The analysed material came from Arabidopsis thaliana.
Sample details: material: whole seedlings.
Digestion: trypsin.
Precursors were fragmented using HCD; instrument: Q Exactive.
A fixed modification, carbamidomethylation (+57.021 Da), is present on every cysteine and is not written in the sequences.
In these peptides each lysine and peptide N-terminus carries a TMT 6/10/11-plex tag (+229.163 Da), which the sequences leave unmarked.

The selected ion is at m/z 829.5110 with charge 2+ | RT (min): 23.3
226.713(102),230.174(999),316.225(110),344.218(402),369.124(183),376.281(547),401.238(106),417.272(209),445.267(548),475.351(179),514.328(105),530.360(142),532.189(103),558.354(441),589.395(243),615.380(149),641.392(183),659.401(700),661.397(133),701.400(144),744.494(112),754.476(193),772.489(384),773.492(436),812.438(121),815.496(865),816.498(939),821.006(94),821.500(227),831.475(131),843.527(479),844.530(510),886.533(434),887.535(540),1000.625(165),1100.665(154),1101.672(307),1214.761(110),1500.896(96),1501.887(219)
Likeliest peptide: NTITIAPENVK
Estimated probability: 99%
PTMs: only the fixed ones
Precursor mass error: +15.6 ppm
Share of listed intensity explained: 64%
Cleavages seen: 9 of 10
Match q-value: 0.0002
Fragment annotation: tag ion at 230.174 | a1 at 316.225 | b1 at 344.218 | y1 at 376.281 | a2 at 417.272 | b2 at 445.267 | y2 at 475.351 | a3 at 530.360 | b3 at 558.354 | y3 at 589.395 | b4-H2O at 641.392 | b4 at 659.401 | a5 at 744.494 | b5-H2O at 754.476 | b5 at 772.489 | y5 at 815.496 | b6 at 843.527 | b6 iso1 at 844.530 | y6 at 886.533 | y8 at 1100.665